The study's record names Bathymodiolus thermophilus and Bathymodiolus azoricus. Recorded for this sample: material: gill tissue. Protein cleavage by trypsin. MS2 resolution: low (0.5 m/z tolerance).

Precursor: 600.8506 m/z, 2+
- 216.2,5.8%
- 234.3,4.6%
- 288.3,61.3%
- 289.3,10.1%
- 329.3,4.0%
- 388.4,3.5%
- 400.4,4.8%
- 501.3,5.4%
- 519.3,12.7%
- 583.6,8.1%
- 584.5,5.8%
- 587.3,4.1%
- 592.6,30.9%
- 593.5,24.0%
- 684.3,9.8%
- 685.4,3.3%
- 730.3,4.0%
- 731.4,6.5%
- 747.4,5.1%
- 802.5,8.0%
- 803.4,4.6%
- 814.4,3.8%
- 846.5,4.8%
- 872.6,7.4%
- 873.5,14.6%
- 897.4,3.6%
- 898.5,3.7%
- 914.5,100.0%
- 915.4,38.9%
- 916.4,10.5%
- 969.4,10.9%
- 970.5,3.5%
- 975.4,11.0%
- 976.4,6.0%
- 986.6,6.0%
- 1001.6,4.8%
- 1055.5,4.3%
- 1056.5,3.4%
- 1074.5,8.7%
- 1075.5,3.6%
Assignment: TNIAATQLIQK
Chance of being right: 0.90
Mods: none | Cleavages seen: 5 of 10 | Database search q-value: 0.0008 | Neutral mass: 1199.687 Da | Residues whose order the peaks leave open: T1-N2, A5-Q7, I9-K11
Ion assignments: 216.2: b2, 329.3: b3, 388.4: y3, 400.4: b4, 501.3: y4, 872.6: y8, 898.5: a9